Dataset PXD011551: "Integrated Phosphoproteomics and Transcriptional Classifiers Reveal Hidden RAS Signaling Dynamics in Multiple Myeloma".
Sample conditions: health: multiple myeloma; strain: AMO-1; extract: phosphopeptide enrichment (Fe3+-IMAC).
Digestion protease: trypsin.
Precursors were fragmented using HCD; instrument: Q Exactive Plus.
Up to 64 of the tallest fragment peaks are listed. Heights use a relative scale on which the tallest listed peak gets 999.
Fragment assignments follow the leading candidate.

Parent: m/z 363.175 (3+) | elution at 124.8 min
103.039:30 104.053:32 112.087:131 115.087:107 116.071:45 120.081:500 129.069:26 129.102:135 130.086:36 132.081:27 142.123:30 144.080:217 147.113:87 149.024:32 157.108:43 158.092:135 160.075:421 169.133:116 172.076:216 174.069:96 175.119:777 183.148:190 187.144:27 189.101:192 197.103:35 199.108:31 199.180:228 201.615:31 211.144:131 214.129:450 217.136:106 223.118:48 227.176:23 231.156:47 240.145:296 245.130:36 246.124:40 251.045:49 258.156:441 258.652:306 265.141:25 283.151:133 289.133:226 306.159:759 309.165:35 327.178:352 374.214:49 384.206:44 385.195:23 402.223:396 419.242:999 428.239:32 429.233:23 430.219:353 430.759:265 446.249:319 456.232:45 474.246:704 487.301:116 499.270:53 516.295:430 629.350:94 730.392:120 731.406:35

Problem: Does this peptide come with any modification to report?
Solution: Yes. Reportable: phosphorylation on S3.

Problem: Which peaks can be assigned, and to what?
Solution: 175.119 [y1] | 306.159 [y2] | 419.242 [y3] | 516.295 [y4] | 258.652 [y4^2] | 258.156 [b2] | 157.108 [y1-18] | 158.092 [y1-17] | 289.133 [y2-17] | 201.615 [y3-17^2] | 499.270 [y4-17] | 240.145 [b2-18] | 327.178 [b3-98] | 474.246 [b4-98] | 183.148 [int. PL-28] | 211.144 [int. PL] | 245.130 [int. FP] | 104.053 [immonium M] | 112.087 [immonium R-17] | 120.081 [immonium F]

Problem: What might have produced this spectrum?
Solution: {"RTS(ph)FPLMR": "probable, 90%", "RT(ph)SFPLMR": "outside chance, 5%"}